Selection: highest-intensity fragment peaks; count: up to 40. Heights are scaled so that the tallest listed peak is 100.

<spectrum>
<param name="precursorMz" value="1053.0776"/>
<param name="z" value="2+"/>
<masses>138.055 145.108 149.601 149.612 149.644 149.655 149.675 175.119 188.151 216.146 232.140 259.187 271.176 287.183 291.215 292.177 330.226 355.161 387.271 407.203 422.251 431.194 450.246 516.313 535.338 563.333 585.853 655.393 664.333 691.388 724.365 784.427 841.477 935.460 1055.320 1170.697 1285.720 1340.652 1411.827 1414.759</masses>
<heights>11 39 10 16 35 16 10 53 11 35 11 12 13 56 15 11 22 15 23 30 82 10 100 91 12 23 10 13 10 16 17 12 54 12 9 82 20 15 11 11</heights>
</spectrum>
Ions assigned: 175.119: y1; 387.271: y3; 516.313: y4; 841.477: y7; 1170.697: y9; 585.853: y9^2; 1285.720: y10; 1414.759: y11; 216.146: b1; 287.183: b2; 450.246: b3; 563.333: b4; 691.388: b5; 935.460: b7; 271.176: y2-NH3; 188.151: a1; 259.187: a2; 422.251: a3; 535.338: a4; 330.226: internal GK(itraq4); 145.108: intact tag
Putative peptide: (itraq4)-AAYLQEN(deam)GK(itraq4)PLDEVLR [99%]
Chemical formula: C88[13C]6H153N23[15N]2O29
Calculated mass: 2104.1408 Da
Error: -0.1 ppm
Backbone bonds with an ion: 11 of 15
Neutral mass: 2104.141 Da
Stretches of unproven order: G8-K9, P10-D12, V14-L15

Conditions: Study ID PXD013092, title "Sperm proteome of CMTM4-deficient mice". The sample was sourced from Mus musculus. Recorded for this sample: material: sperm; itraq mix: Cmtm4 knockout and wild type. The proteins had been digested by trypsin. The instrument used was Q Exactive.